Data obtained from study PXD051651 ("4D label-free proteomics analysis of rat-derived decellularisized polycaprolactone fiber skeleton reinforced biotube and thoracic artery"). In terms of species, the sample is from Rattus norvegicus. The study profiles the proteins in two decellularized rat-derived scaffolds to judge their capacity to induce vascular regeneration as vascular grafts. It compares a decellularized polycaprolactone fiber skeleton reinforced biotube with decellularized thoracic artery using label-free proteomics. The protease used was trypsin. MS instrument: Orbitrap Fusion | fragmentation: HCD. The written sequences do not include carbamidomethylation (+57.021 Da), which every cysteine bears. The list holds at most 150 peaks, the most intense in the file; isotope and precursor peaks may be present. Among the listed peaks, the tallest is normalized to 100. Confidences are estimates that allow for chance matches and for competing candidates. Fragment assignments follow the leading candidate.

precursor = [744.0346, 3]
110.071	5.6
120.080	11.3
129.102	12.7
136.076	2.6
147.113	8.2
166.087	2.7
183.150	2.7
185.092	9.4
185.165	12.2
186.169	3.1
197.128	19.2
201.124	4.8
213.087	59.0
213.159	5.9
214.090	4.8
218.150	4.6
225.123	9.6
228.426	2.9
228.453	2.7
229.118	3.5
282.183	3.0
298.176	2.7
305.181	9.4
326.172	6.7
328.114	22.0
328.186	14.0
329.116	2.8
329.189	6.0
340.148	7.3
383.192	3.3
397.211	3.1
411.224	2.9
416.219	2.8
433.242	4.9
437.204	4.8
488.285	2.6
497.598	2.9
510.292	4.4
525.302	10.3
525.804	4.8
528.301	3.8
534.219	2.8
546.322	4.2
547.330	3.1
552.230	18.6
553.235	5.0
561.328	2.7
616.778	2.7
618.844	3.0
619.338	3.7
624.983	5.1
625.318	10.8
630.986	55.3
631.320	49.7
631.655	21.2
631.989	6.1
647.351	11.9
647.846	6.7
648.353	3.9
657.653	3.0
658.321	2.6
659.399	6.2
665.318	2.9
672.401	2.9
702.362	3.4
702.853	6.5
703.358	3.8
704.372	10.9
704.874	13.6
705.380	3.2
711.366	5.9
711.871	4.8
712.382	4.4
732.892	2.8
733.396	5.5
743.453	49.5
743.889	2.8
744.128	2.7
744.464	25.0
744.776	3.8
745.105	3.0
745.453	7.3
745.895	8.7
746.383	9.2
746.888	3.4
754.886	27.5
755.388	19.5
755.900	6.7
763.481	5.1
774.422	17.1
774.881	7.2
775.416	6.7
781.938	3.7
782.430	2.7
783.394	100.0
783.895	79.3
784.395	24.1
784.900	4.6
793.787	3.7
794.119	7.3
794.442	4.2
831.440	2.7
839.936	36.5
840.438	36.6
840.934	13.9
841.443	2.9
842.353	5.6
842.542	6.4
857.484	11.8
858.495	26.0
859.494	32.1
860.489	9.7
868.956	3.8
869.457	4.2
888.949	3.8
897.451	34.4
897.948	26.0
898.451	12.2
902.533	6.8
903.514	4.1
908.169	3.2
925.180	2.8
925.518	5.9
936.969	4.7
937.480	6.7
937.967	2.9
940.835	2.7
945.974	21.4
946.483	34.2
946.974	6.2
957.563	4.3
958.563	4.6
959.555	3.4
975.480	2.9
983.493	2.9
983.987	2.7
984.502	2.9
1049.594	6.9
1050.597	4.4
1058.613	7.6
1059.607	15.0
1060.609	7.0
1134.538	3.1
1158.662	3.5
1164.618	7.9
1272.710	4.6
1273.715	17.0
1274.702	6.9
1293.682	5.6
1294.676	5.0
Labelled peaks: 147.113 is y1 +K, 218.150 is y2 +A, 305.181 is y3 +S, 433.242 is y4 +Q, 546.322 is y5 +L, 659.399 is y6 +L, 774.422 is y7 +D, 902.533 is y8 +K, 1049.594 is y9 +F, 525.302 is y9^2, 1164.618 is y10 +D, 1293.682 is y11 +E, 711.366 is y12^2 +Q, 754.886 is y13^2 +S, 783.394 is y14^2 +G, 839.936 is y15^2 +L, 897.451 is y16^2 +D, 945.974 is y17^2 +P, 630.986 is y17^3, 225.123 is b2 +[Gln->pyro-Glu]-QI, 340.148 is b3 +D, 437.204 is b4 +P, 552.230 is b5 +D, 665.318 is b6 +L, 129.102 is y1-18, 201.124 is y2-17, 416.219 is y4-17, 702.362 is y12-18^2, 702.853 is y12-17^2, 746.383 is y13-17^2, 774.881 is y14-17^2, 888.949 is y16-17^2, 936.969 is y17-18^2, 534.219 is b5-18, 197.128 is a2, 185.092 is internal DP-28, 213.087 is internal DP, 229.118 is internal ID, 326.172 is internal IDP, 328.114 is internal DPD, 383.192 is internal PDLG, 120.080 is immonium F, 214.090 is internal DP M+1, 329.116 is internal DPD M+1, 525.804 is y9^2 M+1, 547.330 is y5 M+1, 553.235 is b5 M+1, 631.320 is y17^3 M+1, 631.655 is y17^3 M+2, 631.989 is y17^3 M+3, 703.358 is y12-17^2 M+1, 711.871 is y12^2 M+1, 746.888 is y13-17^2 M+1, 755.388 is y13^2 M+1, 783.895 is y14^2 M+1, 784.395 is y14^2 M+2, 784.900 is y14^2 M+3, 840.438 is y15^2 M+1, 840.934 is y15^2 M+2, 841.443 is y15^2 M+3, 897.948 is y16^2 M+1, 898.451 is y16^2 M+2, 946.483 is y17^2 M+1, 1050.597 is y9 M+1, 1294.676 is y11 M+1
Best hit: [Gln->pyro-Glu]-QIDPDLGSQEDFKDLLQSAK
Confidence: high
Chemical formula: C97H152N24O36 | Precursor error: +0.8 ppm | Intensity explained: 64% | Cleavages seen: 18 of 19 | Protein's organism: Rattus norvegicus | Measured neutral mass: 2229.082 Da | Stretches of unproven order: Q1-I2